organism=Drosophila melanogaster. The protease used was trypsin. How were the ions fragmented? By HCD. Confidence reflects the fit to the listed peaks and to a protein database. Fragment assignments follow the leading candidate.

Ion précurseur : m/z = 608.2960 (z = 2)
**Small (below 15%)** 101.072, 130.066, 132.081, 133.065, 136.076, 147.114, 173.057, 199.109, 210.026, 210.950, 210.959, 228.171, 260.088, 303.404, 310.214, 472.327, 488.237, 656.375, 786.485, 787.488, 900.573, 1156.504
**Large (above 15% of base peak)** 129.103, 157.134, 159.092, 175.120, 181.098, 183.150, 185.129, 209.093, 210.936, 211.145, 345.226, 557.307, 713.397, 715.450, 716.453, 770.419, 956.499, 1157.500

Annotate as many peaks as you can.
y1 (175.120); y3 (345.226); y5 (557.307); y6 (656.375); y7 (713.397); y8 (770.419); y9 (956.499); b2 (173.057); b3 (260.088); W immonium (159.092)

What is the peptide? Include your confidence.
{"N[Deamidated]GSWGGVPDVAR": 0.98}

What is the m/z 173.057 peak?
m/z 173.057 = b2; the first 2 residues (NG), charge 1+.

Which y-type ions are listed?
y1, y3, y5, y6, y7, y8 and y9.

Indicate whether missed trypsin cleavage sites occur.
It has none.

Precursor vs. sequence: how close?
theoretical_mz=608.2913; error=+7.8 ppm.